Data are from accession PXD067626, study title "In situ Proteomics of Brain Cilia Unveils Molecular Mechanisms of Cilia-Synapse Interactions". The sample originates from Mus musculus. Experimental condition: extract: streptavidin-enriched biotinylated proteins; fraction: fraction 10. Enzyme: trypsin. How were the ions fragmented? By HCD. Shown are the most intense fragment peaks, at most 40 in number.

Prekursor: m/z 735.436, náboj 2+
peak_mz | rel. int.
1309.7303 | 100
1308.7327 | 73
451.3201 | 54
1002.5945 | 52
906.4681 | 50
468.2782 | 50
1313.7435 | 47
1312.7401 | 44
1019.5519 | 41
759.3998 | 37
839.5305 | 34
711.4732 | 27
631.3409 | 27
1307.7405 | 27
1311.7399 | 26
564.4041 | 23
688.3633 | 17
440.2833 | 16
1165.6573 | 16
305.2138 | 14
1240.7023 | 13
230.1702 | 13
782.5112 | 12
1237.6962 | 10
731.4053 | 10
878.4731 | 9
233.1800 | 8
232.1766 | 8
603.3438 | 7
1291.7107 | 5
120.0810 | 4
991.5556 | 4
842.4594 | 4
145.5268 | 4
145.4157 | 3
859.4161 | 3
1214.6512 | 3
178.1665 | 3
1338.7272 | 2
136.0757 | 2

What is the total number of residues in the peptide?
A total of 7 residues.

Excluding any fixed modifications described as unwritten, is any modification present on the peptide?
Yes. To report: a TMTpro tag on the N-terminus and a TMTpro tag on K7.

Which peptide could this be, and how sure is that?
[TMTpro]-YYGAFIK[TMTpro]
Match confidence: 99%
Other candidates: n/a

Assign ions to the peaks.
immonium F 120.0810, immonium Y 136.0757, cleaved tag 305.2138, a1 440.2833, y1 451.3201, b1 468.2782, y2 564.4041, a2 603.3438, b2 631.3409, b3 688.3633, y3 711.4732, a4 731.4053, b4 759.3998, y4 782.5112, y5 839.5305, a5 878.4731, b5 906.4681, a6 991.5556, y6 1002.5945, b6 1019.5519

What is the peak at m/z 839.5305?
It is y5 at m/z 839.5305: the last 5 residues (GAFIK), charge 1+.

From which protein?
Traf2 and NCK-interacting protein kinase (Tnik, P83510), residues 85 to 91 (other genes whose proteins hold it: 3).